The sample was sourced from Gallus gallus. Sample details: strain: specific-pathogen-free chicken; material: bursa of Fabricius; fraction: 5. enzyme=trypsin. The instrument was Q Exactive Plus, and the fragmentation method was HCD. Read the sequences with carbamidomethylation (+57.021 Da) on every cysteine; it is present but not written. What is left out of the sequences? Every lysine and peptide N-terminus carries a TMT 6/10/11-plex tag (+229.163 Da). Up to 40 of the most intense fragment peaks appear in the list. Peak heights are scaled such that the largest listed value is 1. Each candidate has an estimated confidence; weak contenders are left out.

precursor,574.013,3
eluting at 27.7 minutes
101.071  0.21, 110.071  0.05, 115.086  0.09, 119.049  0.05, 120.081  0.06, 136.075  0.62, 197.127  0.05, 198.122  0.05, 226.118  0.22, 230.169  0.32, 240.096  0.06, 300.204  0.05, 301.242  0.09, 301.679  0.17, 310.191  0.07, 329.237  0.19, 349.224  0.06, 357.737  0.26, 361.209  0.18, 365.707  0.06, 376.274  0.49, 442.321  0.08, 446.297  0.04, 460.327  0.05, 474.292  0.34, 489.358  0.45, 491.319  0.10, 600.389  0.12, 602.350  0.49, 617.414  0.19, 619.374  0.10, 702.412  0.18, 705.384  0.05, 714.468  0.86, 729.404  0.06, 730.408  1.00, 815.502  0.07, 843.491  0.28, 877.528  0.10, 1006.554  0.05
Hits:
* MIQQIYPQIK [0.99]
Calculated monoisotopic mass: 1719.0159 Da | Explained intensity: 82% | Cleavages seen: 9 of 9 | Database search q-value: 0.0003 | From protein: 3-hydroxyisobutyryl-CoA hydrolase, mitochondrial (HIBCH, Q5ZJ60) | Precursor neutral mass: 1719.017 Da | Residues the ladder does not order: none
Assignments: 376.274: y1; 489.358: y2; 617.414: y3; 714.468: y4; 357.737: y4^2; 877.528: y5; 361.209: b1; 474.292: b2; 602.350: b3; 730.408: b4; 843.491: b5; 1006.554: b6; 600.389: y3-17; 349.224: y4-17^2; 446.297: a2; 702.412: a4; 815.502: a5; 198.122: PQ-28 internal; 226.118: PQ internal; 101.071: imm. Q; 136.075: imm. Y; 230.169: tag ion